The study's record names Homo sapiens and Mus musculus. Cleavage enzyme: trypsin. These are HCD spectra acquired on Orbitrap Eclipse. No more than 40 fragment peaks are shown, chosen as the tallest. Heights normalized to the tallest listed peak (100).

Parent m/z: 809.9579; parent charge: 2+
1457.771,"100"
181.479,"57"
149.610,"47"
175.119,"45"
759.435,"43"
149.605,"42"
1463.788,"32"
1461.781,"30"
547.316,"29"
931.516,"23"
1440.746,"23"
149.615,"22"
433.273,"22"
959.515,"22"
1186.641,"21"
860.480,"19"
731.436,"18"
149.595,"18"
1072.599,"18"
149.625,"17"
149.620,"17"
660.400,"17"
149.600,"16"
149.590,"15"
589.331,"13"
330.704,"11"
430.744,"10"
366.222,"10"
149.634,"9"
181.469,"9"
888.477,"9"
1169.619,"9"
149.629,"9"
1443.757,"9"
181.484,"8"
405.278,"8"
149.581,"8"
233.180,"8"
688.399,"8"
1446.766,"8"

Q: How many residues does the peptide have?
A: The peptide is 12 residues long.

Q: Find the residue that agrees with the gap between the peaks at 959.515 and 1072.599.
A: The spacing of 113.084 matches leucine or isoleucine (L/I), whose residue mass is 113.084.

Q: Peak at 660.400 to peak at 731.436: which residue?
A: Peak-to-peak difference 71.036; matches alanine (A), residue mass 71.037.

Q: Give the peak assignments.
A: 175.119 -> y1 +R, 589.331 -> y5, 688.399 -> y6 +V, 759.435 -> y7 +A, 888.477 -> y8 +E, 959.515 -> y9 +A, 1072.599 -> y10 +L, 1186.641 -> y11 +N, 433.273 -> b1 +[TMTpro]-Q, 547.316 -> b2 +N, 660.400 -> b3 +L, 731.436 -> b4 +A, 860.480 -> b5 +E, 931.516 -> b6 +A, 1169.619 -> y11-NH3, 405.278 -> a1

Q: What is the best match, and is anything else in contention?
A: [TMTpro]-QNLAEAVTLAER, 0.99

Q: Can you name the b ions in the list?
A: b1, b2, b3, b4, b5 and b6.

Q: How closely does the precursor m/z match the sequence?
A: The m/z should be 809.9578 in theory, so the error is +0.1 ppm.

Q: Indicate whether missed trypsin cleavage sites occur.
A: None were missed.

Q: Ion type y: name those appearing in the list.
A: y1, y5, y6, y7, y8, y9, y10 and y11.